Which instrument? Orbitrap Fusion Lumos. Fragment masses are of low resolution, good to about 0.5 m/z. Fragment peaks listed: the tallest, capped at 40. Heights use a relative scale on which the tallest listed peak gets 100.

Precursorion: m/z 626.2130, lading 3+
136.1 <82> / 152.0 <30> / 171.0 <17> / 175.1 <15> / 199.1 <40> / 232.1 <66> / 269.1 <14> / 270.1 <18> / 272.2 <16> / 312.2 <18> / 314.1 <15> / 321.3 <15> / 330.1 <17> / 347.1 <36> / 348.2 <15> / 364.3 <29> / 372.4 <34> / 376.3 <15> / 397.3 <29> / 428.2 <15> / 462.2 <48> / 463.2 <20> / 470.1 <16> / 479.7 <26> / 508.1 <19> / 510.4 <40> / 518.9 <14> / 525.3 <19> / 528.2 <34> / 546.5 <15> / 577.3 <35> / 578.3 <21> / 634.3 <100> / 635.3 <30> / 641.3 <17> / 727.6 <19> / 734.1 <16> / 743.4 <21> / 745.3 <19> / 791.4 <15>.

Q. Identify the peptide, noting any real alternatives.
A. LIHGEDS(ph)DS(ph)EGDDDGR - 0.99

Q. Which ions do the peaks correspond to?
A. {"175.1": "y1", "199.1": "a2", "232.1": "y2", "330.1": "y3-NH3", "347.1": "y3", "364.3": "b3", "462.2": "y4", "463.2": "y4 M+1", "577.3": "y5", "634.3": "y6", "635.3": "y6 M+1", "745.3": "y7-H2O"}

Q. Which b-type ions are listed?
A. b3.

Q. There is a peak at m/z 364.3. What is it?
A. m/z 364.3 = b3; the first 3 residues (LIH), charge 1+.

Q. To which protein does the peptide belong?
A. (E3-independent) E2 ubiquitin-conjugating enzyme UBE2O (Ube2o, Q6ZPJ3), residues 76 to 91.

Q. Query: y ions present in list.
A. y1, y2, y3, y4, y5 and y6.